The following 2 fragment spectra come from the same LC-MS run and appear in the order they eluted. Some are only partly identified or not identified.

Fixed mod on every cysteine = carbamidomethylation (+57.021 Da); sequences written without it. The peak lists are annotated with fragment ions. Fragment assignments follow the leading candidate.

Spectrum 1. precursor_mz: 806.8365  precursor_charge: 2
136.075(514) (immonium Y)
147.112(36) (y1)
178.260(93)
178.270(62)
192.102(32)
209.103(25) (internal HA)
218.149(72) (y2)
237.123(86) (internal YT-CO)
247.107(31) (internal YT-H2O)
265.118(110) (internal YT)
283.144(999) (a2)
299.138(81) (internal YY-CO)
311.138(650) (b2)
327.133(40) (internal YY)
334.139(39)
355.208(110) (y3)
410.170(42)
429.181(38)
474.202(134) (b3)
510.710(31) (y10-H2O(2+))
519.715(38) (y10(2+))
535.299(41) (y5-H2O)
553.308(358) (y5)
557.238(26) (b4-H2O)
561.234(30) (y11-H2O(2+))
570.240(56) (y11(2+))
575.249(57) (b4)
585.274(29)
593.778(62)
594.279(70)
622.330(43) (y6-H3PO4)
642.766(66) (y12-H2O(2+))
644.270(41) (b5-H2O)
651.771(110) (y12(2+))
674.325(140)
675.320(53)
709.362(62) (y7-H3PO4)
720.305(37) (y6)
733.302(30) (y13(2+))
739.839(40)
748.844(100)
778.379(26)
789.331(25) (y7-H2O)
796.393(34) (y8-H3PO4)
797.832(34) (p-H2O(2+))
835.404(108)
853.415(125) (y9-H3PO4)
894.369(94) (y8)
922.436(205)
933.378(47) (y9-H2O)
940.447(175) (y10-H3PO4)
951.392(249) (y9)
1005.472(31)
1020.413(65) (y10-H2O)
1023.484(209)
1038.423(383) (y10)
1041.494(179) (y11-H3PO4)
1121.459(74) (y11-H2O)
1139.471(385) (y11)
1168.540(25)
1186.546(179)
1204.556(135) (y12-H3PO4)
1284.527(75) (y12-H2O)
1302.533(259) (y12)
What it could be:
1. FYYTSGSSS[+79.9663]PTHAK (prob. 99%)
Modifications: phosphorylation on S9
Matched intensity: 80%
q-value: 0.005
Protein match: Claudin (CLDN11, A0A8I5NFZ2)
Location: 190-203
Measured neutral mass: 1611.658 Da

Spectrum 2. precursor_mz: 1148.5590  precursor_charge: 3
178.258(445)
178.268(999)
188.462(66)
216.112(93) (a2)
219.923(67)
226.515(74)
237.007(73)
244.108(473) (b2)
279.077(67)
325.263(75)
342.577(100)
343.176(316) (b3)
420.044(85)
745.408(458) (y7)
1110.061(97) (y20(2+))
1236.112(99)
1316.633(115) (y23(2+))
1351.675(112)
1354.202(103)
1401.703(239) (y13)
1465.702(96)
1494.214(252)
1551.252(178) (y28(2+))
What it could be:
1. GWVLGPSN[+0.9840]YYSFASQQQKPEDTTIPSTELAK (prob. 40%)
2. GWVLGPSNYYSFASQQQKPEDTTIPSTELAK selected as M+1 (prob. 15%)
Deamidation and a 13C precursor both add about 1 Da.
Measured neutral mass: 3442.655 Da

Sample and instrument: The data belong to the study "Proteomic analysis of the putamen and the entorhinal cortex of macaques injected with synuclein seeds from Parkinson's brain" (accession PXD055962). Proteins were subjected to digestion with trypsin. Fragmentation by HCD; spectra measured on Orbitrap Fusion Lumos.